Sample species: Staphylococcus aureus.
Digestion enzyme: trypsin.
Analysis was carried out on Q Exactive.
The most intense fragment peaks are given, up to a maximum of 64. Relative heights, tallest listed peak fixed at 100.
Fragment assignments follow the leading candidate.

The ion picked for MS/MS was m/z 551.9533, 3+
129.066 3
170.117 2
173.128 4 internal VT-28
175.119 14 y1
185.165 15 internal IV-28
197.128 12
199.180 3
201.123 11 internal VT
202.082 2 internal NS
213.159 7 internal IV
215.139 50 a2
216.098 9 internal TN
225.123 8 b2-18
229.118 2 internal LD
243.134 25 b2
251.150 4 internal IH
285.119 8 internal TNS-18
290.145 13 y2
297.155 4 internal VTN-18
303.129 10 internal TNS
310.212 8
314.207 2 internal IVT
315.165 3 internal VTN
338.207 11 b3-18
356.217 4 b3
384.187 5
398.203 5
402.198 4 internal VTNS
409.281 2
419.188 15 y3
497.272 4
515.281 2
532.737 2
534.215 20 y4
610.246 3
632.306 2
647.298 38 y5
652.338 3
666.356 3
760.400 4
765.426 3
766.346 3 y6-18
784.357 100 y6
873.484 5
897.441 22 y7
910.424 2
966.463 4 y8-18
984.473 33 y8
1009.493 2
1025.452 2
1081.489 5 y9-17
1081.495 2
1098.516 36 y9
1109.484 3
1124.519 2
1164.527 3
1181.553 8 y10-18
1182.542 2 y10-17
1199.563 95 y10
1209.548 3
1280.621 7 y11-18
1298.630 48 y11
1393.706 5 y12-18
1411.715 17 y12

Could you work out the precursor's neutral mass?
The neutral mass is 1652.838 Da, from (m/z − 1.00728) × 3.

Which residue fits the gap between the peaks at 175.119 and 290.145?
Gap: 115.026 | Match: aspartate (D) | Residue mass: 115.027

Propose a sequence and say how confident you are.
ELIVTNSIHLDEDR
Certainty: near certain